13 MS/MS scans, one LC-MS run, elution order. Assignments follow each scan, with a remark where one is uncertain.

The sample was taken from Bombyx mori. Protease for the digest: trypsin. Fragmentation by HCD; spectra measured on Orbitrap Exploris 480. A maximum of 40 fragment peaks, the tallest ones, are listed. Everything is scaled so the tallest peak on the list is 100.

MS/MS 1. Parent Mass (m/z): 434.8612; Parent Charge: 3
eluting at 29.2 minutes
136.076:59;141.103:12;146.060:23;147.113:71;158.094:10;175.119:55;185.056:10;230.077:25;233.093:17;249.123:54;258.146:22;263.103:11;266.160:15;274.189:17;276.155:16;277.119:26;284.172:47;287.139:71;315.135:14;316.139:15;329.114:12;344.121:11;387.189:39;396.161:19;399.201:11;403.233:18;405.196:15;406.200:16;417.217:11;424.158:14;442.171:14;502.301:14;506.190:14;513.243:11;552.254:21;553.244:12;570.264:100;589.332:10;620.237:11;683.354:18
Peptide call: FENN[+0.9840]NLGNDHK
ID confidence: toss-up
Other candidates: FEN[+0.9840]NNLGNDHK, long shot; FENNN[+0.9840]LGNDHK, long shot
Annotation, assuming the first:
y1	147.113
y2	284.172
y3	399.201
y4	513.243
y5	570.264
y6	683.354
b2	277.119
b4	506.190
b5	620.237
y2-H2O	266.160
y5-H2O	552.254
y5-NH3	553.244
a2	249.123
int NN[+0.9840]	230.077
int NN[+0.9840]N	344.121
int GNDH	424.158

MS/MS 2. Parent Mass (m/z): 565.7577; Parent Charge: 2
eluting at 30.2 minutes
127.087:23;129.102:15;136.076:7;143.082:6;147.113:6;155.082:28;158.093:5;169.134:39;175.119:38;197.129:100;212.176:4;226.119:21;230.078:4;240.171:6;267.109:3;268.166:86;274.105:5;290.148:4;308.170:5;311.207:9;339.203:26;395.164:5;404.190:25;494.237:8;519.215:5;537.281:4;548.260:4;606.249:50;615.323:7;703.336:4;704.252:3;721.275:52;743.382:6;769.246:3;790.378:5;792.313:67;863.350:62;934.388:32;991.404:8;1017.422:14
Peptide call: [+26.0157]-LGAAADSDNDR
ID confidence: very likely
Precursor mass error: +0.8 ppm | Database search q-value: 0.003 | Protein: Hemolymph protein (Q05432) | Residues whose order the peaks leave open: none
Annotation:
y1	175.119
y2	290.148
y3	404.190
y4	519.215
y5	606.249
y6	721.275
y7	792.313
y8	863.350
y9	934.388
y10	991.404
b2	197.129
b3	268.166
b4	339.203
y1-NH3	158.093
y6-NH3	704.252
a2	169.134
a3	240.171
a4	311.207
int AA	143.082
int DN	230.078
int ADS	274.105

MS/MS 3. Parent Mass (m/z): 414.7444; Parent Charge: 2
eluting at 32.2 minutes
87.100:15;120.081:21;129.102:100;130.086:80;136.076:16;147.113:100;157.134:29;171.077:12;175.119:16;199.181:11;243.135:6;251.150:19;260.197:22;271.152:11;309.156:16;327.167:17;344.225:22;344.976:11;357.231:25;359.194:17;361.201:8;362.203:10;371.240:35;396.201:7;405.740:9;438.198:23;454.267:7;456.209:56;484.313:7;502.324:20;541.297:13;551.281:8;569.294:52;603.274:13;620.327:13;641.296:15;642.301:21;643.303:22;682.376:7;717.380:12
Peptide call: N[-17.0265]TKIELK
ID confidence: toss-up
Annotation:
y1	147.113
y2	260.197
y4	502.324
b3	327.167
b5	569.294
b6	682.376
y1-H2O	129.102
y1-NH3	130.086
y4-H2O	484.313
y6-H2O++	357.231
b3-H2O	309.156
b5-H2O	551.281
a2	171.077
a5	541.297
prec-H2O++	405.740
int IE	243.135

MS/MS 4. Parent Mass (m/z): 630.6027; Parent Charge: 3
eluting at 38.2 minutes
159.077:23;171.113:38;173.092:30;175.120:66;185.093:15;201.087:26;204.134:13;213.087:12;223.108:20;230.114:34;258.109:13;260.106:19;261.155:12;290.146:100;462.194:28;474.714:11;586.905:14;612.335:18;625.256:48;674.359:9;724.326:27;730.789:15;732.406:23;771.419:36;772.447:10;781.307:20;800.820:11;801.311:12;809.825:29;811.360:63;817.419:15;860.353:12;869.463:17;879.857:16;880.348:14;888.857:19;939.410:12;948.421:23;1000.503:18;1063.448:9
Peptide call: LGTGTD[-18.0106]GENDHSVYGDDR
ID confidence: toss-up
Other candidates: LGTGTDGE[-18.0106]NDHSVYGDDR, long shot
Annotation, assuming the first:
y1	175.120
y2	290.146
y4	462.194
y5	625.256
y6	724.326
y7	811.360
y8	948.421
y8++	474.714
y9	1063.448
y13++	730.789
y14++	781.307
y15++	809.825
y16++	860.353
y17++	888.857
b2	171.113
y15-NH3++	801.311
y17-H2O++	879.857
y17-NH3++	880.348
int GT	159.077

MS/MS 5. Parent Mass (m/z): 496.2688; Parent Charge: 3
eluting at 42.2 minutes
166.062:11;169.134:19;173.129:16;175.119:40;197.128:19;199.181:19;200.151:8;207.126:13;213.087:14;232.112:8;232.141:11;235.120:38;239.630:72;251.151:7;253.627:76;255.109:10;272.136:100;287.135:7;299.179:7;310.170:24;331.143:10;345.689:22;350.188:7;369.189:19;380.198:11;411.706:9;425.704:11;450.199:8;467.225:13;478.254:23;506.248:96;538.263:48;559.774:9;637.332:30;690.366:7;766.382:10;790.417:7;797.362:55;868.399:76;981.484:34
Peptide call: LLEANDNEQALKK selected as M+1
ID confidence: toss-up
Annotation:
a2	199.181

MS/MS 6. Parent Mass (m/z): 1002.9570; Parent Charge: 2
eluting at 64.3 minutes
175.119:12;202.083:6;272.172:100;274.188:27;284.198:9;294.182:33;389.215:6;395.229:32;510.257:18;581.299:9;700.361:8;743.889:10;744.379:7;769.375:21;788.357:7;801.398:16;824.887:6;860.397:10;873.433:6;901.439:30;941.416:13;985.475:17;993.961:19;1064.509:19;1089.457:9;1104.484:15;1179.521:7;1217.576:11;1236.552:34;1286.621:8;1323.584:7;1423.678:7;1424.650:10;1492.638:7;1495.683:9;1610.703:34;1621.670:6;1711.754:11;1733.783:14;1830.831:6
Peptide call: [+57.0215]-GSSDDRIIYGDSTADTFK
ID confidence: likely
Annotation:
y2	294.182
y3	395.229
y4	510.257
y5	581.299
y7	769.375
y9	941.416
y10	1104.484
y11	1217.576
y13++	743.889
y14++	801.398
b2	202.083
b7	788.357
b8	901.439
b9	1064.509
b11	1236.552
b12	1323.584
b13	1424.650
b14	1495.683
b15	1610.703
b16	1711.754
prec-H2O++	993.961

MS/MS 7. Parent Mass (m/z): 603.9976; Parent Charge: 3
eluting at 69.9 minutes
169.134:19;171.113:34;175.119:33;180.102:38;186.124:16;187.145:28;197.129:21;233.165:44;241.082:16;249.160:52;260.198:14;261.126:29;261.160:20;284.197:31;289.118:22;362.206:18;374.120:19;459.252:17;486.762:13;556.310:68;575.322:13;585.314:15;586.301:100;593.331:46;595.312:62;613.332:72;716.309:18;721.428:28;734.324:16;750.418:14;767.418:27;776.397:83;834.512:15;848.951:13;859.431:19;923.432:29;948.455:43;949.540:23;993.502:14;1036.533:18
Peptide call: IYADDDKFK[+57.0215]VVVNVK
ID confidence: long shot
Other candidates: IYADDDK[+57.0215]FKVVVNVK, long shot
Annotation, assuming the first:
y13++	767.418
y14++	848.951
a2	249.160

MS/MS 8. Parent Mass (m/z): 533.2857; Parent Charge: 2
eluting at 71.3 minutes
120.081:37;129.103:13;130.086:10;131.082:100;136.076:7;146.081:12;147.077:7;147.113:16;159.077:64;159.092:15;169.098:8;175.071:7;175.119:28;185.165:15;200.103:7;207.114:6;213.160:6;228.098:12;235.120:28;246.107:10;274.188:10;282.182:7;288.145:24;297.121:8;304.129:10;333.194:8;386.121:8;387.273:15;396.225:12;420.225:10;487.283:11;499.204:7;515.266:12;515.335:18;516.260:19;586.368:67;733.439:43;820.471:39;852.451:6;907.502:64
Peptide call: SASSFAQLVR
ID confidence: near certain
Precursor mass error: -4.3 ppm | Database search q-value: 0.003 | Cleavage: one end was not made by the enzyme | Residues whose order the peaks leave open: S1-A2
Annotation:
y1	175.119
y2	274.188
y3	387.273
y4	515.335
y5	586.368
y6	733.439
y7	820.471
y8	907.502
b2	159.077
b3	246.107
b3-H2O	228.098
a2	131.082
int SS-CO	147.077
int SS	175.071
int LV-CO	185.165
int AQ	200.103
int LV	213.160
imm F	120.081

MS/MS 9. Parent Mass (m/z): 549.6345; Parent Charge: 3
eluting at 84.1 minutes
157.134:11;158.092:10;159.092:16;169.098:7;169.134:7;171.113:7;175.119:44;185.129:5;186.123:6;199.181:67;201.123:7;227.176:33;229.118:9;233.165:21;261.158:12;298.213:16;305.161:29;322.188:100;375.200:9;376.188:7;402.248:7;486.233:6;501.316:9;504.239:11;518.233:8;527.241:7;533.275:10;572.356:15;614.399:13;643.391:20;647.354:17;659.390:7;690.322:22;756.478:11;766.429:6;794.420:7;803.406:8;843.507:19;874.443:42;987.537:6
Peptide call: LFDENK[+57.0215]SLAGLNLR
ID confidence: toss-up
Other candidates: [+57.0215]-LFDENKSLAGLNLR, long shot
Annotation, assuming the first:
y1	175.119
y3	402.248
y5	572.356
y6	643.391
y7	756.478
y8	843.507
b2	261.158
b3	376.188
y1-NH3	158.092
a2	233.165

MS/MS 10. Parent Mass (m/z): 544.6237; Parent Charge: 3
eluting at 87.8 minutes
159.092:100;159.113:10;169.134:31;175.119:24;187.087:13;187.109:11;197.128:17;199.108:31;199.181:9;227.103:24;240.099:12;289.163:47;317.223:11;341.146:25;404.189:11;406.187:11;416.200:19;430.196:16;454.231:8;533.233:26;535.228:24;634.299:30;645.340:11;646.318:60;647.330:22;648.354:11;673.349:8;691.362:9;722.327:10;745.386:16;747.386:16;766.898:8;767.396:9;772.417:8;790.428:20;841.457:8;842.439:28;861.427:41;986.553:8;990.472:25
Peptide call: [+42.0106]-VSWKFTPVLENNR
ID confidence: toss-up
Other candidates: VSWK[+42.0106]FTPVLENNR, long shot
Annotation, assuming the first:
y1	175.119
y2	289.163
y5	645.340
y7	841.457
imm W	159.092

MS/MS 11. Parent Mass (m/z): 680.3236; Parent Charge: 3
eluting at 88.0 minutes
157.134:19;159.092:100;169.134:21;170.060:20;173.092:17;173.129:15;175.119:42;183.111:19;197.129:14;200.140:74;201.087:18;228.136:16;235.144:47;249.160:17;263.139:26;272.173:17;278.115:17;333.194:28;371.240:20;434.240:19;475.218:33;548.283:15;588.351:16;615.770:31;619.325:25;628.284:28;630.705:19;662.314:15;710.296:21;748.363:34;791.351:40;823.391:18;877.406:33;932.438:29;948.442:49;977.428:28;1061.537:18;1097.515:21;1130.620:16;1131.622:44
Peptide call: YNVHNYWLAEEANTWK selected as M+1
ID confidence: near certain
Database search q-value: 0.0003 | Protein: Nuclear pore complex protein (101743073, A0A8R2AK45) | Residues whose order the peaks leave open: Y1-N2, V3-N5, W15-K16
Annotation:
y2	333.194
y3	434.240
y4	548.283
y5	619.325
y6	748.363
y7	877.406
y8	948.442
y9	1061.537
b2	278.115
b5	628.284
b6	791.351
b7	977.428
imm W	159.092

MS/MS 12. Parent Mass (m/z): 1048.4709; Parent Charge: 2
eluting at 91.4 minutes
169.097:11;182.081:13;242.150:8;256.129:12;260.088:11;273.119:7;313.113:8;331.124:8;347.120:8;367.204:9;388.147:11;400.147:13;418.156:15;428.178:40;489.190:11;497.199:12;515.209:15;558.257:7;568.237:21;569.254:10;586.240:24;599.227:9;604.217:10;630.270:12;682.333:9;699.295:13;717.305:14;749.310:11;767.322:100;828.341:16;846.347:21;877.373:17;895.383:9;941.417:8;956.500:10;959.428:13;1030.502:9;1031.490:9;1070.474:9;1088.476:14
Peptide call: SESGQDLEIEIQPASGDSAY
ID confidence: near certain
Precursor mass error: +2.1 ppm | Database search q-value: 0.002 | Cleavage: one end was not made by the enzyme | Residues whose order the peaks leave open: S1-Q5, P13-A14, S15-A19
Annotation:
y1	182.081
y6	599.227
y8	767.322
y9	895.383
b5	489.190
b6	604.217
b7	717.305
b8	846.347
b9	959.428
b10	1088.476
y8-H2O	749.310
y9-H2O	877.373
b7-H2O	699.295
b8-H2O	828.341
b9-H2O	941.417
b10-H2O	1070.474
int PA	169.097
int IQ	242.150
int PAS	256.129
int SGD	260.088
int SGQ	273.119
int ASGD	331.124
int SGDS	347.120
int SGQD	388.147
int PASGD	428.178
int PASGDS	515.209

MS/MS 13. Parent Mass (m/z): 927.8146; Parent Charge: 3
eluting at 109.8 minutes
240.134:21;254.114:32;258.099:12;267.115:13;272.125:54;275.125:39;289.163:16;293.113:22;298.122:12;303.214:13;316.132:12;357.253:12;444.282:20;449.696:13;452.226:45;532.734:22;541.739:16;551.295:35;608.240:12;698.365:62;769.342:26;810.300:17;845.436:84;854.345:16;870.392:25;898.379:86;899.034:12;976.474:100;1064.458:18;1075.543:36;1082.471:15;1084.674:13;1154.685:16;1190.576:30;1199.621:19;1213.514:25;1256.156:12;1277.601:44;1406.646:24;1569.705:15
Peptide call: [+42.0106]-TQLTGEVVYNDHEVGLQIALDSPIK
ID confidence: toss-up
Annotation:
y3	357.253
y4	444.282
y11	1154.685
b2	272.125
b2-H2O	254.114